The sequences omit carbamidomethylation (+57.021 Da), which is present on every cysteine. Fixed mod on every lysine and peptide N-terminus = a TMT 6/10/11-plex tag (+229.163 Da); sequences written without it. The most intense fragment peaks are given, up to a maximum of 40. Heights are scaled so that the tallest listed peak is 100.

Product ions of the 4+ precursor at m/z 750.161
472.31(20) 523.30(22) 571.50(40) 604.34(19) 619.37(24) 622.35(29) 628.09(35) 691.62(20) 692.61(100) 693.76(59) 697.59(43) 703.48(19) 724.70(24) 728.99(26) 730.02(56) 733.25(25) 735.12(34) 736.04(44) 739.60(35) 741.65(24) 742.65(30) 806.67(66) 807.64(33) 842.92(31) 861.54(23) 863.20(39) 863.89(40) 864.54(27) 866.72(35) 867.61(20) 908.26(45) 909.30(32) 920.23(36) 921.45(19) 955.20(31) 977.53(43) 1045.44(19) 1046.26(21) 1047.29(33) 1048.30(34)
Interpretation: KTPWGIIEVENLNHCEFALLR, 0.99
Mods: only the fixed ones
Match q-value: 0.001
From protein: Neuronal-specific septin-3 (Septin3, Q9Z1S5)
Annotated peaks: 472.31 = y4 | 523.30 = y8++ | 571.50 = b6++ | 619.37 = y5 | 692.61 = b8++ | 697.59 = b14+++ | 806.67 = b10++ | 842.92 = b17+++ | 863.89 = b11++ | 866.72 = b18+++ | 908.26 = y7 | 909.30 = y7 isotope | 920.23 = b12++ | 977.53 = b13++ | 1045.44 = y8

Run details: The biological material was derived from Mus musculus. Enzyme used for proteolysis: trypsin. Fragmentation = CID. Fragment masses are of low resolution, good to about 0.5 m/z.